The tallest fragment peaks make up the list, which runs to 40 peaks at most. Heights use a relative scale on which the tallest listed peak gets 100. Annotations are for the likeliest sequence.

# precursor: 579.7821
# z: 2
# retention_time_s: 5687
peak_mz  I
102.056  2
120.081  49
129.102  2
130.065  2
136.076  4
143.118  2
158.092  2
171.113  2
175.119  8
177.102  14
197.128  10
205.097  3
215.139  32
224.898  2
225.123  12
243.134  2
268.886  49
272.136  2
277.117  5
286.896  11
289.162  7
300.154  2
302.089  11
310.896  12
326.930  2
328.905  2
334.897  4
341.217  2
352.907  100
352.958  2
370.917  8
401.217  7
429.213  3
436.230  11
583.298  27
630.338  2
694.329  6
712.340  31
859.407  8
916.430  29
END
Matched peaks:
175.119 y1
289.162 y2
436.230 y3
583.298 y4
712.340 y5
859.407 y6
916.430 y7
243.134 b2
300.154 b3
158.092 y1-NH3
272.136 y2-NH3
694.329 y5-H2O
225.123 b2-H2O
429.213 b4-H2O
102.056 a1
215.139 a2
143.118 LG-CO internal
171.113 LG internal
177.102 GF-CO internal
205.097 GF internal
277.117 FE internal
120.081 Imm-F
Ranking:
#1 ELGFEFFNR (0.99)
Modifications: none | Formula: C55H75N13O15 | Theoretical neutral mass: 1157.5506 Da | Precursor mass error: -0.8 ppm | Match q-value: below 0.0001 | Precursor neutral mass: 1157.550 Da | Residues whose order the peaks leave open: E1-L2

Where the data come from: The sample originates from Arabidopsis thaliana. Experimental condition: strain: Columbia-0; genotype: wild type. Proteins were digested with trypsin. The instrument in this experiment was Q Exactive HF; ions were fragmented by HCD.